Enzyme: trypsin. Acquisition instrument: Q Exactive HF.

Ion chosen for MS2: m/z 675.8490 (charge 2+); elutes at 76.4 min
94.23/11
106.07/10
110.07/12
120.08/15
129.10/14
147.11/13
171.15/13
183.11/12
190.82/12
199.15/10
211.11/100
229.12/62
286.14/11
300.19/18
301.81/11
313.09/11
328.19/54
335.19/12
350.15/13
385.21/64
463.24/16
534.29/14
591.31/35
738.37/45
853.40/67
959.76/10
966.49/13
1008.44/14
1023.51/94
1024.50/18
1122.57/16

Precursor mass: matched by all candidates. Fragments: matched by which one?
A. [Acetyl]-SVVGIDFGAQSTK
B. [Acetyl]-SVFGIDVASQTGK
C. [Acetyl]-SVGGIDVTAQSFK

Answer: A

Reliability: 0.99
Fragment annotation: 120.08 imm(F), 129.10 y1-H2O, 147.11 y1, 211.11 b2-H2O, 229.12 b2, 286.14 GID internal, 300.19 a3, 328.19 b3, 335.19 y3, 385.21 b4, 534.29 y5, 591.31 y6, 738.37 y7, 853.40 y8, 966.49 y9, 1023.51 y10, 1122.57 y11